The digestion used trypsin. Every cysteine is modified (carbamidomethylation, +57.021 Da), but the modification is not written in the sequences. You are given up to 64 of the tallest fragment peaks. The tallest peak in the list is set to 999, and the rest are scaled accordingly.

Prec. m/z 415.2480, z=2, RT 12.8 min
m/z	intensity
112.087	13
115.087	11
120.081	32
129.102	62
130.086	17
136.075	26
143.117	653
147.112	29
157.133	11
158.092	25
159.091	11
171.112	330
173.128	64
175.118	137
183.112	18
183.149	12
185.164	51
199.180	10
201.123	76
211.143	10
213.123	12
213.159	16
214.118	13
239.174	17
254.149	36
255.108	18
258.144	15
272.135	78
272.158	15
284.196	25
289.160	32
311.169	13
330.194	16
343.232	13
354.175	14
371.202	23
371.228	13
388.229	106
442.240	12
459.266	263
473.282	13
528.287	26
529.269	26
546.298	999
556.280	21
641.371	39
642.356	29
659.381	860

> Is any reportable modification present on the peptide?
None.

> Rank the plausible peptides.
AVISAVNR, 0.99

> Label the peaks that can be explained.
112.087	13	R-17 immonium
115.087	11	n/a
120.081	32	n/a
129.102	62	n/a
130.086	17	n/a
136.075	26	n/a
143.117	653	a2
147.112	29	n/a
157.133	11	n/a
158.092	25	y1-17
159.091	11	n/a
171.112	330	b2
173.128	64	internal IS-28
175.118	137	y1
183.112	18	internal IS-18
183.149	12	n/a
185.164	51	internal VI-28
199.180	10	n/a
201.123	76	internal IS
211.143	10	n/a
213.123	12	n/a
213.159	16	internal VI
214.118	13	internal VN
239.174	17	n/a
254.149	36	internal ISA-18
255.108	18	n/a
258.144	15	internal SAV
272.135	78	y2-17
272.158	15	internal ISA
284.196	25	b3
289.160	32	y2
311.169	13	n/a
330.194	16	y6^2
343.232	13	a4
354.175	14	n/a
371.202	23	y3-17
371.228	13	b4
388.229	106	y3
442.240	12	y4-17
459.266	263	y4
473.282	13	n/a
528.287	26	y5-18
529.269	26	y5-17
546.298	999	y5
556.280	21	n/a
641.371	39	y6-18
642.356	29	y6-17
659.381	860	y6

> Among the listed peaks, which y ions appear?
y1, y2, y3, y4, y5 and y6.